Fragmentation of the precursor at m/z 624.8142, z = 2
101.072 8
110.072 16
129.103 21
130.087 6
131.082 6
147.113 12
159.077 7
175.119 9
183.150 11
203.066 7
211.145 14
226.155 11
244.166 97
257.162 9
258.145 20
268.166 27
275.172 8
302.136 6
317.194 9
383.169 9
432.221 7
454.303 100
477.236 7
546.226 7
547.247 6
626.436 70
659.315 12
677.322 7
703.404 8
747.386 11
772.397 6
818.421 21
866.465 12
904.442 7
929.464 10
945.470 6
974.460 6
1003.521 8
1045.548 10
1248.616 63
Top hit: SASHYLISDQK (low, 50%) / SASHYLLSDQK (low, 50%)
The sequence fits with Ile and with Leu.
Precursor neutral mass: 1247.614 Da
Peak labels (top candidate):
y1 147.11
y2 275.17
y4 477.24
y6 703.40
y7 866.47
y8 1003.52
b2 159.08
b4 383.17
b5 546.23
b6 659.32
b7 772.40
b9 974.46
y1-H2O 129.10
y1-NH3 130.09
y2-H2O 257.16
y2-NH3 258.15
a2 131.08
Q immonium 101.07
H immonium 110.07

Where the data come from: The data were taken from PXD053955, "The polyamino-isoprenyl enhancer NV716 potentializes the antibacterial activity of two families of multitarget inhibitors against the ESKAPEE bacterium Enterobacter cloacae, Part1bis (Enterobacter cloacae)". This one is from Enterobacter cloacae. Sample details: strain: ATCC 23355; material: cell lysate; extract: streptavidin enrichment of click-labelled proteins. Proteolysis: trypsin. The measurements were made on Q Exactive Plus. The software merged each recognised isotope cluster into one peak at charge 1.